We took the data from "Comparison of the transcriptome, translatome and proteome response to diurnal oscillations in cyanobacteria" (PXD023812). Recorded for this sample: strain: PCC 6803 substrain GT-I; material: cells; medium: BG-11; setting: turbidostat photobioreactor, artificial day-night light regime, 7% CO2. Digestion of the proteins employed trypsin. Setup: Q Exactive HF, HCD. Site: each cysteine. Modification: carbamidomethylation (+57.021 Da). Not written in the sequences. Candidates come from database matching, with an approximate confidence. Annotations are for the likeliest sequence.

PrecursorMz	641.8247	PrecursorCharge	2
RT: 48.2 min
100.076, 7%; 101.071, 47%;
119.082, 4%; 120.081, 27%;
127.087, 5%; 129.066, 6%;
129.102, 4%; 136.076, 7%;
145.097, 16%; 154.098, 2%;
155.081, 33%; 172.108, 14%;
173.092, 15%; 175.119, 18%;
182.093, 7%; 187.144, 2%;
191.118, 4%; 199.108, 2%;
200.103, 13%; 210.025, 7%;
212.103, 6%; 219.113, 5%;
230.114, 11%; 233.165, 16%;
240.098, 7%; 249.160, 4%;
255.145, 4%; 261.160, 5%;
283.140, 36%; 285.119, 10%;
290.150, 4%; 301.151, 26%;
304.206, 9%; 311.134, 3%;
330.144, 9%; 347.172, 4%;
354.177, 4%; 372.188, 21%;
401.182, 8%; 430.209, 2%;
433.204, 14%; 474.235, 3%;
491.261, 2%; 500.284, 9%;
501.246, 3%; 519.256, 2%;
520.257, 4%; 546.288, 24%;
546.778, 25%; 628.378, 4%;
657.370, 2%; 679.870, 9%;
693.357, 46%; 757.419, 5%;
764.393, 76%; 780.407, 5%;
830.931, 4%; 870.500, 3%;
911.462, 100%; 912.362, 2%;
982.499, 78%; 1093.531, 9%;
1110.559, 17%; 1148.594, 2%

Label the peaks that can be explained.
m/z 911.462: y7+
m/z 982.499: y8+
m/z 764.393: y6+
m/z 101.071: imm(Q)
m/z 693.357: y5+
m/z 283.140: b3-H2O+
m/z 155.081: b2-H2O+
m/z 120.081: imm(F)
m/z 301.151: b3+
m/z 546.778: y9-H2O++
m/z 546.288: y4+
m/z 372.188: b4+
m/z 175.119: y1+
m/z 1110.559: y9+
m/z 145.097: a2+
m/z 233.165: internal FL-CO
m/z 173.092: b2+
m/z 172.108: internal QA-CO
m/z 433.204: y3+
m/z 200.103: internal QA
m/z 230.114: internal TQ
m/z 1093.531: y9-NH3+
m/z 212.103: internal TQ-H2O
m/z 261.160: internal FL
m/z 219.113: internal AF
m/z 347.172: internal QAF
m/z 290.150: internal AFA
m/z 354.177: b4-H2O+
m/z 191.118: internal AF-CO
m/z 501.246: b5-H2O+
m/z 491.261: a5+
m/z 519.256: b5+

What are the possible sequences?
ATQAFAFLEER
Match confidence: near certain

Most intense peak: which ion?
The ion y7+ accounts for m/z 911.462: the last 7 residues (FAFLEER), charge 1+.